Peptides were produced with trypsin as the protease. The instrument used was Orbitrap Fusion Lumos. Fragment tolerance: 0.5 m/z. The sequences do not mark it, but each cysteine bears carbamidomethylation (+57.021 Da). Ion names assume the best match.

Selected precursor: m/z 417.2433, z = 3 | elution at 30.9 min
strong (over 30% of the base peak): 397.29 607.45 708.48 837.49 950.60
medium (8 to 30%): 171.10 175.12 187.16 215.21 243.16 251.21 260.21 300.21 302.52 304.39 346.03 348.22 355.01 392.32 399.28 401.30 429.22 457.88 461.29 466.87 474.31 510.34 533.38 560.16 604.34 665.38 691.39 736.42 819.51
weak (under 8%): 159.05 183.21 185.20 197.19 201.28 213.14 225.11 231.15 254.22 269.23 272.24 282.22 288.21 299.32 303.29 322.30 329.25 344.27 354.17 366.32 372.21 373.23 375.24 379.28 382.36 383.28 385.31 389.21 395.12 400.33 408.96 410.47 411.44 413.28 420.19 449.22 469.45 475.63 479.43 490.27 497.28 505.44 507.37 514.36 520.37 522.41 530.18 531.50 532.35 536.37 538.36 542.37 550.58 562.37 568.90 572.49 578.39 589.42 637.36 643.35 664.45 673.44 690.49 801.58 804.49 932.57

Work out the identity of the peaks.
260.21 y2
397.29 y3
510.34 y4
607.45 y5
304.39 y5++
708.48 y6
355.01 y6++
837.49 y7
950.60 y8
568.90 y10++
171.10 b2
300.21 b3
413.28 b4
542.37 b5
643.35 b6
243.16 y2-NH3
819.51 y7-H2O
466.87 y8-H2O++
282.22 b3-H2O

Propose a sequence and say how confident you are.
IGELETPIHLK
Est. probability: 0.99

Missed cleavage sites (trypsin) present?
No, none.

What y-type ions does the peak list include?
y2, y3, y4, y5, y6, y7, y8 and y10.

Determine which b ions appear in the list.
b2, b3, b4, b5 and b6.